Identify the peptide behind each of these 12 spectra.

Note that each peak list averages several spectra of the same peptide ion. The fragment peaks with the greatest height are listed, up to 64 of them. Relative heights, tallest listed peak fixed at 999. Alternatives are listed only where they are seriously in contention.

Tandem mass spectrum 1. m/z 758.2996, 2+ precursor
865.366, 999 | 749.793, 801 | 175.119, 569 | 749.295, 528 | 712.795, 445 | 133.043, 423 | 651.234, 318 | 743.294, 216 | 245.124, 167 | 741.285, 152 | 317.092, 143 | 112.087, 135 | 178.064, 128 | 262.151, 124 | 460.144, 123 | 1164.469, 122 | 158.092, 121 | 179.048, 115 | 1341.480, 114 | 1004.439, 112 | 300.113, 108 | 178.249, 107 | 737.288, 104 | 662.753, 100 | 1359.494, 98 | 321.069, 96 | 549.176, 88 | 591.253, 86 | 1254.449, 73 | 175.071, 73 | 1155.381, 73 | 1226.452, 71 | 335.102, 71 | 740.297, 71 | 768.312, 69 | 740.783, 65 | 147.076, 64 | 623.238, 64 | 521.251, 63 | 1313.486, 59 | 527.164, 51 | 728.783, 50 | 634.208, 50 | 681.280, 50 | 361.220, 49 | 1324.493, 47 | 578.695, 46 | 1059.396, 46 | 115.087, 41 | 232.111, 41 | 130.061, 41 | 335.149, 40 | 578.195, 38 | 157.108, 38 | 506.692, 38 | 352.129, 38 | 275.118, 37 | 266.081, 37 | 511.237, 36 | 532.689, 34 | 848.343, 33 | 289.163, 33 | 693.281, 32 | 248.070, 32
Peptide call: SSC(+57.02)C(+57.02)RPSC(+57.02)C(+57.02)VSR
ID confidence: 0.99
Molecular formula: C54H94N22O21S4
Matched intensity: 70%
Bond coverage: 10 of 11
Peak identities:
ion	m/z
y7	865.37
prec-NH3++	749.79
y1	175.12
prec-H2O++	749.30
immonium C(cam)	133.04
b5	651.23
y2-NH3	245.12
b3-H2O	317.09
immonium R-NH3	112.09
y2	262.15
y9-NH3	1164.47
y1-NH3	158.09
b11	1341.48
y8-NH3	1004.44
internal-C(+57.02)C(+57.02)	321.07
y9++	591.25
b10	1254.45
b2	175.07
b9	1155.38
a10	1226.45
b3	335.10
y6	768.31
a2	147.08
a5	623.24
y4	521.25
a11	1313.49
b5-NH3	634.21
y5	681.28
y3	361.22
b9++ isotope	578.70
b9++	578.20
y1-H2O	157.11
y8++	511.24
y7-NH3	848.34
internal-SC(+57.02)	248.07

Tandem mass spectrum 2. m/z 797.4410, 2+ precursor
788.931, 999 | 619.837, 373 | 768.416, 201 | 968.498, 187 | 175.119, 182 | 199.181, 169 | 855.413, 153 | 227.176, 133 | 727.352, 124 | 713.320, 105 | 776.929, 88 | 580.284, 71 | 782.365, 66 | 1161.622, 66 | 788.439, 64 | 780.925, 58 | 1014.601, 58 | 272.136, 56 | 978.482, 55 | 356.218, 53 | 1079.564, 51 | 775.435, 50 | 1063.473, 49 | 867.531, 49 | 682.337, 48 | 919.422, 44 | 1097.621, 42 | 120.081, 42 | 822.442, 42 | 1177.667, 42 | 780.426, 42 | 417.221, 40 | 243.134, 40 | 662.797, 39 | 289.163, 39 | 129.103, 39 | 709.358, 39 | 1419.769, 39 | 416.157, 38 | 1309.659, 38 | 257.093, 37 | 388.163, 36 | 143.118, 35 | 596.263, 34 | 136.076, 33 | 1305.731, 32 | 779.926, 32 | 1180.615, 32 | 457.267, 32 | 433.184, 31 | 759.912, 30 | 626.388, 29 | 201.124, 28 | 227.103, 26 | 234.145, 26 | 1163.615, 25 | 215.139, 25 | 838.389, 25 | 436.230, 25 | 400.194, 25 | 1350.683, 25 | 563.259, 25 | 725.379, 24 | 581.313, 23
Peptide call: RILDKLQFFEER
ID confidence: 0.90
Molecular formula: C73H116N20O20
Matched intensity: 51%
Bond coverage: 5 of 11
Peak identities:
ion	m/z
prec-NH3++	788.93
y7	968.50
y1	175.12
internal-IL-CO	199.18
y6	855.41
internal-IL	227.18
y5	727.35
y4	580.28
prec-H2O++	788.44
b8	1014.60
y8-NH3	1079.56
b7	867.53
immonium F	120.08
y5-H2O	709.36
b11	1419.77
b5	626.39
y6-NH3	838.39
y4-NH3	563.26

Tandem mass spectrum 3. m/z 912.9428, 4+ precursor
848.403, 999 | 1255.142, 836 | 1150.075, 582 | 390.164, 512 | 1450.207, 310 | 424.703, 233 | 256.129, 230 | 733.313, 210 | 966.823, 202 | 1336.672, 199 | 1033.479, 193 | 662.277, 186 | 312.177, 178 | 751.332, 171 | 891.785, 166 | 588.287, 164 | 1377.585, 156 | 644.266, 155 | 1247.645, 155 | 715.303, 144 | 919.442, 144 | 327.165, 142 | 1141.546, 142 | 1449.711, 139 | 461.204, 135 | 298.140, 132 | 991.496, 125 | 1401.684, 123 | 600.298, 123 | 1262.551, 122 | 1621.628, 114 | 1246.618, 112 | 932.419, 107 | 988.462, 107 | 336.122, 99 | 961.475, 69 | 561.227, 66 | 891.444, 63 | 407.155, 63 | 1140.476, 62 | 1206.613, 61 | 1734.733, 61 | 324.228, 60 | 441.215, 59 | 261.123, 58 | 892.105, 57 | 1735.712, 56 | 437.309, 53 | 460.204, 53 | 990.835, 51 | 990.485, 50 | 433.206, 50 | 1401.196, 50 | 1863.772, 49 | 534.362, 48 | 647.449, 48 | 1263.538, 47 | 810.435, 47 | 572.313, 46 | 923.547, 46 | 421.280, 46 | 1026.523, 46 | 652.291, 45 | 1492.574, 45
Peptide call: ATTADGYAPEYPLPLIIKIEDDNDNAPYFEHR
ID confidence: 0.99
Molecular formula: C165H242N40O54
Matched intensity: 77%
Bond coverage: 19 of 31
Peak identities:
ion	m/z
y21++	1255.14
y19++	1150.08
internal-PEY	390.16
b27++ isotope	1450.21
y6++	424.70
b3-H2O	256.13
b8-H2O	733.31
y24+++	966.82
y22++	1336.67
y8	1033.48
b7-H2O	662.28
y2	312.18
b8	751.33
y22+++ isotope	891.79
y4	588.29
y11	1377.59
y7	919.44
b4-H2O	327.17
y19-NH3++	1141.55
b27++	1449.71
internal-YAPE	461.20
internal-APE	298.14
b26++ isotope	1401.68
internal-PEYPL	600.30
y10	1262.55
y13	1621.63
y21-NH3++	1246.62
y16++	988.46
internal-DGY	336.12
y22+++	891.44
internal-ADGY	407.16
b11	1140.48
y20++	1206.61
y14	1734.73
internal-LPL	324.23
y3	441.22
internal-YP	261.12
y22+++ 2nd isotope	892.11
y14 isotope	1735.71
internal-LPLI	437.31
b5	460.20
y25+++ isotope	990.84
y25+++	990.49
b26++	1401.20
internal-PLPLI	534.36
internal-PLPLII	647.45
y10 isotope	1263.54
internal-PLPL	421.28

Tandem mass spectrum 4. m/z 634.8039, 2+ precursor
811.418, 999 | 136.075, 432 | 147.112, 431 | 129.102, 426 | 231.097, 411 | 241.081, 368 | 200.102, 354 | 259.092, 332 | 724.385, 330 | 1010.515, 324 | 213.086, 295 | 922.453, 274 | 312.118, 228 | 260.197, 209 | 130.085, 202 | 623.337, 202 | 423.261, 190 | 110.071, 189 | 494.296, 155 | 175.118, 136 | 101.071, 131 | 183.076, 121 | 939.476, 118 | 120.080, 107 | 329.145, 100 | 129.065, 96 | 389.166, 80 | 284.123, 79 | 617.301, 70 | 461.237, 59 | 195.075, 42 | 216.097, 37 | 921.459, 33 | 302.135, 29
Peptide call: EEAQSTEAYLK
ID confidence: 0.99
Molecular formula: C54H85N13O22
Matched intensity: 85%
Bond coverage: 9 of 10
Peak identities:
ion	m/z
y7	811.42
immonium Y	136.08
y1	147.11
y1-H2O	129.10
a2	231.10
b2-H2O	241.08
internal-AQ	200.10
b2	259.09
y6	724.39
y9	1010.52
y8-NH3	922.45
b3-H2O	312.12
y2	260.20
y1-NH3	130.09
y5	623.34
y3	423.26
y4	494.30
immonium Q	101.07
y8	939.48
internal-EAQ	329.15
internal-STEA	389.17
y8-H2O++	461.24
internal-QS	216.10
y8-H2O	921.46
a3	302.14

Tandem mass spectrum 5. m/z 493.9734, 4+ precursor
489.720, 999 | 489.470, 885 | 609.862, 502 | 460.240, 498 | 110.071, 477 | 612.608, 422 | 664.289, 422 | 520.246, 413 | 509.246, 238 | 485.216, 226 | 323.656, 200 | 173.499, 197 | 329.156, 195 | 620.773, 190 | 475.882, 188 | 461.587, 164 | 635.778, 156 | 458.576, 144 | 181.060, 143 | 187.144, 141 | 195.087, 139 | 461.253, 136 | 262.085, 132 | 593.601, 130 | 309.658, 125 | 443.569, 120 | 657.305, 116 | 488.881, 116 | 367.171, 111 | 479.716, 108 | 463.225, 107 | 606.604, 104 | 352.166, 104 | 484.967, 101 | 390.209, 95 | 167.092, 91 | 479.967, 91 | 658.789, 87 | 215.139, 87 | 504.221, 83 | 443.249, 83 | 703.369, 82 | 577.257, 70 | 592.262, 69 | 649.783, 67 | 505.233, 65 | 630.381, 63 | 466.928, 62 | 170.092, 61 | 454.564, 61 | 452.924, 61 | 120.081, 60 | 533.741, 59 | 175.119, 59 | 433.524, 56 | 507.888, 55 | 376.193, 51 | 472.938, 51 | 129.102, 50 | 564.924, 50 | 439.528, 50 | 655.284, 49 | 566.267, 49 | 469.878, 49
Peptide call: HGSGLGHSSSHGQHGSGSGRS
ID confidence: 0.90
Molecular formula: C76H117N33O30
Matched intensity: 47%
Bond coverage: 9 of 20
Peak identities:
ion	m/z
prec-NH3++++	489.72
prec-H2O++++	489.47
immonium H	110.07
y20+++	612.61
y14++	664.29
b6	509.25
b7++	323.66
y13++	620.77
b2	195.09
y19+++	593.60
y15+++	488.88
b8++	367.17
y5	463.23
a2	167.09
b16+++	504.22
y12++	577.26
y11++	533.74
y16+++	507.89
y14-H2O++	655.28

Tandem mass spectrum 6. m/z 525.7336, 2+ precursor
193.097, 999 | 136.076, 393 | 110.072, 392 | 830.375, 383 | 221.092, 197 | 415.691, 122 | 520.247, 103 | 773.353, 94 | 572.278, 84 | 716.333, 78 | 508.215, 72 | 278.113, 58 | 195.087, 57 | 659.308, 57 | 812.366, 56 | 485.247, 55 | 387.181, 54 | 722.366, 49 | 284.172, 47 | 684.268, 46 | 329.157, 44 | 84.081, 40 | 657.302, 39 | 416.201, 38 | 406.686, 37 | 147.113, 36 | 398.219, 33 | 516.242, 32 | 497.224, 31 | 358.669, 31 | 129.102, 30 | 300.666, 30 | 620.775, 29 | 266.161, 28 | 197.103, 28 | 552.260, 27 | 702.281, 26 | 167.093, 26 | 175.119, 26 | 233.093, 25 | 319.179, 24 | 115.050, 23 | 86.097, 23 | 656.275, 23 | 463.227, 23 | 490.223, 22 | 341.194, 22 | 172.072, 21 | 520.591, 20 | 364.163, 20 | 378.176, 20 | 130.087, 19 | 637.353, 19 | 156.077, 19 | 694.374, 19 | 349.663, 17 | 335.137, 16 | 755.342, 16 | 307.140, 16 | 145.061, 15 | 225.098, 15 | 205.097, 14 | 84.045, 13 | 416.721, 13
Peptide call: GYGGGSSSGGHK
ID confidence: 0.99
Molecular formula: C42H63N15O17
Matched intensity: 80%
Bond coverage: 11 of 11
Peak identities:
ion	m/z
a2	193.10
immonium Y	136.08
immonium H	110.07
y10	830.38
b2	221.09
y10++	415.69
y9	773.35
y6	572.28
y8	716.33
b3	278.11
internal-GH	195.09
y7	659.31
y10-H2O	812.37
y5	485.25
y9++	387.18
y2	284.17
immonium K-NH3	84.08
y10-H2O++	406.69
y1	147.11
y4	398.22
y11++	497.22
y8++	358.67
y1-H2O	129.10
y2-H2O	266.16
internal-GH-CO	167.09
internal-GG	115.05
y3	341.19
internal-GGG	172.07
y9-H2O++	378.18
y1-NH3	130.09
y8-H2O++	349.66
b4	335.14
y9-H2O	755.34
a4	307.14
internal-GS	145.06

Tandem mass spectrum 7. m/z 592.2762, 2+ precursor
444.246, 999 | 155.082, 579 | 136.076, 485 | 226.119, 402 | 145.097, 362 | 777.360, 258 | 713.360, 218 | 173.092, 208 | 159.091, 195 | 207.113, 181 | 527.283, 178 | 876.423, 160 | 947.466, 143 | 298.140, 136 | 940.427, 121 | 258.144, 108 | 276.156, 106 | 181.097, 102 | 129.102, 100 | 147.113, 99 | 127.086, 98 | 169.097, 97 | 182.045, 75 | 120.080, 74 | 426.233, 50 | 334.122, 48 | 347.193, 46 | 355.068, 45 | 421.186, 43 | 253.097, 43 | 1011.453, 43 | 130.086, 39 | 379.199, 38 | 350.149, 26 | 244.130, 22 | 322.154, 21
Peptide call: ATAYWM(+15.99)PAEK
ID confidence: 0.98
Molecular formula: C54H78N12O16S
Matched intensity: 89%
Bond coverage: 7 of 9
Peak identities:
ion	m/z
y4	444.25
b2-H2O	155.08
immonium Y	136.08
b3-H2O	226.12
a2	145.10
y6	777.36
y6-CH4SO	713.36
b2	173.09
immonium W	159.09
y5-CH4SO	527.28
y7-CH4SO	876.42
y8-CH4SO	947.47
internal-PAE	298.14
y7	940.43
y2-H2O	258.14
y2	276.16
y1-H2O	129.10
y1	147.11
internal-PA	169.10
y4-H2O	426.23
internal-WM(+15.99)	334.12
y3	347.19
internal-AYW	421.19
y8	1011.45
y1-NH3	130.09
internal-YW	350.15
b3	244.13
internal-YW-CO	322.15

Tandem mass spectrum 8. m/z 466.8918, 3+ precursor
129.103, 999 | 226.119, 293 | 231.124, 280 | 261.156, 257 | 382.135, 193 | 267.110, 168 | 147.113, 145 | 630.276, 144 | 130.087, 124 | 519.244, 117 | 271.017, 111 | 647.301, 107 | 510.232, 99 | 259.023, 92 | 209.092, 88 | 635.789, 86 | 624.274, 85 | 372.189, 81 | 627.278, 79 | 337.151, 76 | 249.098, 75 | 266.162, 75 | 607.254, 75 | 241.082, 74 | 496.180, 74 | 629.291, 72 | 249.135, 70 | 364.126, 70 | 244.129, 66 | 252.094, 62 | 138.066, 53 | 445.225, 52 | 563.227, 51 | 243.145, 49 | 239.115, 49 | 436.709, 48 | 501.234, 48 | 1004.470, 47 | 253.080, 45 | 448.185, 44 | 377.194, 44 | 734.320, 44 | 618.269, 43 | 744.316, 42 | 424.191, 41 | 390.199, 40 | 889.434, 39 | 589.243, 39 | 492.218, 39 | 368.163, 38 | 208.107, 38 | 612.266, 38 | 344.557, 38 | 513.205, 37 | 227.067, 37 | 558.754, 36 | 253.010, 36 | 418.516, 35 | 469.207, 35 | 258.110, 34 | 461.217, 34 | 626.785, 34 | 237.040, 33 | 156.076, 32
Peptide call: KHEDNKQEENK
ID confidence: 0.99
Molecular formula: C56H91N19O23
Matched intensity: 62%
Bond coverage: 10 of 10
Peak identities:
ion	m/z
y1-H2O	129.10
y2	261.16
internal-HED	382.14
y1	147.11
y5-NH3	630.28
y1-NH3	130.09
y4	519.24
y5	647.30
b4	510.23
y10++	635.79
b5	624.27
y3-H2O	372.19
y10-NH3++	627.28
b2	266.16
b5-NH3	607.25
internal-HEDN	496.18
y5-H2O	629.29
b2-NH3	249.14
internal-HED-H2O	364.13
y2-NH3	244.13
y7++	445.23
y2-H2O	243.15
y7-NH3++	436.71
y4-H2O	501.23
y8	1004.47
b3-H2O	377.19
b10-NH3++	618.27
y10+++	424.19
y3	390.20
y7	889.43
b4-H2O	492.22
prec-NH3+++	461.22
b10++	626.79

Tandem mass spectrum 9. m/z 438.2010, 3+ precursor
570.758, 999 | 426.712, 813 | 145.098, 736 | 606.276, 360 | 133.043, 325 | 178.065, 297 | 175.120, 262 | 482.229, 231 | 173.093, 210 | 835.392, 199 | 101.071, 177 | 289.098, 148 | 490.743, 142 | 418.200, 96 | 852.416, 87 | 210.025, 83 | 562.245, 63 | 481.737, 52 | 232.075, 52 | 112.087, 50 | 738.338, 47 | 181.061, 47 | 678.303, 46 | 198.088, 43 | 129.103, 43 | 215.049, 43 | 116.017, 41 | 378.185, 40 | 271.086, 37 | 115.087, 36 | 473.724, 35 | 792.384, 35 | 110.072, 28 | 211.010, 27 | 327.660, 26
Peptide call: TAC(+57.02)QPTC(+57.02)YRR
ID confidence: 0.99
Molecular formula: C52H85N19O17S2
Matched intensity: 87%
Bond coverage: 7 of 9
Peak identities:
ion	m/z
y8++	570.76
y6++	426.71
a2	145.10
y9++	606.28
immonium C(cam)	133.04
y1	175.12
y7-NH3++	482.23
b2	173.09
y6-NH3	835.39
immonium Q	101.07
internal-C(+57.02)Q	289.10
y7++	490.74
y6-NH3++	418.20
y6	852.42
y8-NH3++	562.25
y7-H2O++	481.74
internal-AC(+57.02)	232.08
immonium R-NH3	112.09
y5-NH3	738.34
internal-PTC(+57.02)YR	678.30
y5++	378.19
y4++	327.66

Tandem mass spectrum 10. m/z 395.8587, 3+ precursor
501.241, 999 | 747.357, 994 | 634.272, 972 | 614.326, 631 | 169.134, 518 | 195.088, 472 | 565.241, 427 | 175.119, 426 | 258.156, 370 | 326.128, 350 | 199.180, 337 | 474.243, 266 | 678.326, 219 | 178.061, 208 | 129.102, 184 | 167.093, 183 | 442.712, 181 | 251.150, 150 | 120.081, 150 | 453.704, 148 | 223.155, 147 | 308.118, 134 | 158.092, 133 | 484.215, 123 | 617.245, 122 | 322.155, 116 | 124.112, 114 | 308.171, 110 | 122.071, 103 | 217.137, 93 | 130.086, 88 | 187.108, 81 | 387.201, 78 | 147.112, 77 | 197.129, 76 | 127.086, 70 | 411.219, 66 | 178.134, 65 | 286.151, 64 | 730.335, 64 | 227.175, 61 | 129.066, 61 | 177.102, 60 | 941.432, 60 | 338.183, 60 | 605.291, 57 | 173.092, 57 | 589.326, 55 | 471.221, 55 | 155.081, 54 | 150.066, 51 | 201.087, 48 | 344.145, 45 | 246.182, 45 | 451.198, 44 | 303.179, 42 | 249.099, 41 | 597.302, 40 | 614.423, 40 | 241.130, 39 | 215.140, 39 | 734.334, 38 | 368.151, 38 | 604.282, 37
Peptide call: LMGHLC(+57.02)GNQR
ID confidence: 0.99
Molecular formula: C47H80N18O14S2
Matched intensity: 35%
Bond coverage: 7 of 9
Peak identities:
ion	m/z
y6	747.36
y5	634.27
y1	175.12
internal-MGH	326.13
y4	474.24
y7++	442.71
y1-NH3	158.09
y5-NH3	617.25
internal-GHL	308.17
a2	217.14
y2-NH3	286.15
y6-NH3	730.34
y8	941.43
y8++	471.22
y2	303.18

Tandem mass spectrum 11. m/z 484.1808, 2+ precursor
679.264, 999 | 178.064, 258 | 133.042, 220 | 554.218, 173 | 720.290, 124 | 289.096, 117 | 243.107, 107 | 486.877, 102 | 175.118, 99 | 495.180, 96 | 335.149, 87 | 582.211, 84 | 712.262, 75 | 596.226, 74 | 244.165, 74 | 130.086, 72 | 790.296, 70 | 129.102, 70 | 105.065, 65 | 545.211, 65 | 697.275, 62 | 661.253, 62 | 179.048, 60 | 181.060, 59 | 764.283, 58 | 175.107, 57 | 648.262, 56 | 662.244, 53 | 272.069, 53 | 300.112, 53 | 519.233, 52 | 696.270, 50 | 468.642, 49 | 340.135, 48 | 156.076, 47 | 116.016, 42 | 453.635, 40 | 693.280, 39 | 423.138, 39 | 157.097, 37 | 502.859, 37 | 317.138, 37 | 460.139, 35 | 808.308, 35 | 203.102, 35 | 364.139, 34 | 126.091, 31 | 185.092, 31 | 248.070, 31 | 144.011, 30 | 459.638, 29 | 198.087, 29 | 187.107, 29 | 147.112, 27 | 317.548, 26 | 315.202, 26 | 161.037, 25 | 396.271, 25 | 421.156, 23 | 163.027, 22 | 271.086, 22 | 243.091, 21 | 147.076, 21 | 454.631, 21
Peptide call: C(+57.02)QPSC(+57.02)C(+57.02)R
ID confidence: 0.99
Molecular formula: C34H58N14O13S3
Matched intensity: 45%
Bond coverage: 5 of 6
Peak identities:
ion	m/z
y5	679.26
a1	133.04
b2	289.10
y1	175.12
y3	495.18
y2	335.15
y4	582.21
y6-NH3	790.30
y5-H2O	661.25
y5-NH3	662.24
b2-NH3	272.07
y5++	340.14
internal-PS-CO	157.10
y2-H2O	317.14
internal-PS	185.09
internal-SC(+57.02)	248.07
b2-H2O	271.09

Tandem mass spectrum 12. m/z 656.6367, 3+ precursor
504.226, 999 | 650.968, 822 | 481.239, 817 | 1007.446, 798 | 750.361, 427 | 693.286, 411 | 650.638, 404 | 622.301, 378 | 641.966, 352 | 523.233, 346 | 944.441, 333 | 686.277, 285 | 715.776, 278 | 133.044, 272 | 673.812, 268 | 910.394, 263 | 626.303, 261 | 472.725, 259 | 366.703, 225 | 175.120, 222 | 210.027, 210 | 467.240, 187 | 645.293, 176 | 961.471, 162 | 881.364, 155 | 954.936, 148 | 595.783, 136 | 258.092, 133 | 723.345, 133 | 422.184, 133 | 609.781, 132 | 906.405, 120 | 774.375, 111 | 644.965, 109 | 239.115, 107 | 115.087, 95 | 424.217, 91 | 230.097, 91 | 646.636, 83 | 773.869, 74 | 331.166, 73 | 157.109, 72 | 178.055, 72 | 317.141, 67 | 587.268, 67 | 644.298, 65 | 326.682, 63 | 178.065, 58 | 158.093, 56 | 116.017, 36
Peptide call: RRTSC(+57.02)VSNPC(+57.02)QVTC(+57.02)SR
ID confidence: 0.99
Molecular formula: C74H130N30O27S3
Matched intensity: 71%
Bond coverage: 11 of 15
Peak identities:
ion	m/z
y8++	504.23
prec-NH3+++	650.97
b8++	481.24
y8	1007.45
y6	750.36
prec-H2O+++	650.64
y5	622.30
y4	523.23
b8-NH3	944.44
immonium C(cam)	133.04
b11++	673.81
y7	910.39
b8-NH3++	472.73
y1	175.12
y11-H2O++	645.29
b8	961.47
internal-PC(+57.02)	258.09
b12++	723.35
y3	422.18
b10++	609.78
y15++	906.41
b13++ isotope	774.38
b7++	424.22
internal-PC(+57.02)-CO	230.10
b13++	773.87
b5++	331.17
b2++	157.11
b5-NH3	644.30
y1-NH3	158.09

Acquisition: The sample was obtained from Homo sapiens. Peptides were fragmented with HCD.